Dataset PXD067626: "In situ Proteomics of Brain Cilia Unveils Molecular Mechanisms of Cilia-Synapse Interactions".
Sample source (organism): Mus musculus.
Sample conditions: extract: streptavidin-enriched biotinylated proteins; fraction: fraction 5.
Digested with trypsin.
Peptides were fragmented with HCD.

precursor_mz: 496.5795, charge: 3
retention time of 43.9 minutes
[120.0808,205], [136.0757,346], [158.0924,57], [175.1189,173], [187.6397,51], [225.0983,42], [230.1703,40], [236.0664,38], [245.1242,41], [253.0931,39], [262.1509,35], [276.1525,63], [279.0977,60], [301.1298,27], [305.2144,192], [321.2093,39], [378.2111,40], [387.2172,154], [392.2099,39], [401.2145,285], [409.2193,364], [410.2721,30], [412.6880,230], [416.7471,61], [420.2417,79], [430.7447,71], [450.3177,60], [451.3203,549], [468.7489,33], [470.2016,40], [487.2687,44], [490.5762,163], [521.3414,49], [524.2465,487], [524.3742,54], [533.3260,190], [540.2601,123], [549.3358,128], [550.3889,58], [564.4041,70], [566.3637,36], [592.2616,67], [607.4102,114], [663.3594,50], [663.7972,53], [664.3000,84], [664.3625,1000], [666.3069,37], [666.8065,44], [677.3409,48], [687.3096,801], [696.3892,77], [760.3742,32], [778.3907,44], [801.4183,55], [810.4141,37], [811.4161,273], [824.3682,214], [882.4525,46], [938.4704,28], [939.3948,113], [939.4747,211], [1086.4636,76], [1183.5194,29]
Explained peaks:
- b3, 664.3625
- y5, 687.3096
- y4, 524.2465
- y3, 409.2193
- imm(Y), 136.0757
- b4²⁺, 401.2145
- y6²⁺, 412.6880
- y6, 824.3682
- imm(F), 120.0808
- whole tag, 305.2144
- y1, 175.1189
- precursor-H2O³⁺, 490.5762
- b2, 549.3358
- b6²⁺, 540.2601
- y7, 939.3948
- y8, 1086.4636
- int(YD), 279.0977
- y1-NH3, 158.0924
- b4, 801.4183
- a2, 521.3414
- int(DH-CO), 225.0983
- y2-NH3, 245.1242
- y7²⁺, 470.2016
- int(DH), 253.0931
- b4-H2O²⁺, 392.2099
- y2, 262.1509
- int(HY), 301.1298
Assignment: (tmtpro)-PFDHYDFSR [0.99]
Chemical formula: C63[13C]7H95N15[15N]2O19
Calculated monoisotopic mass: 1486.7166 Da
Bonds covered: 8 of 8
Precursor neutral mass: 1486.717 Da
Stretches of unproven order: none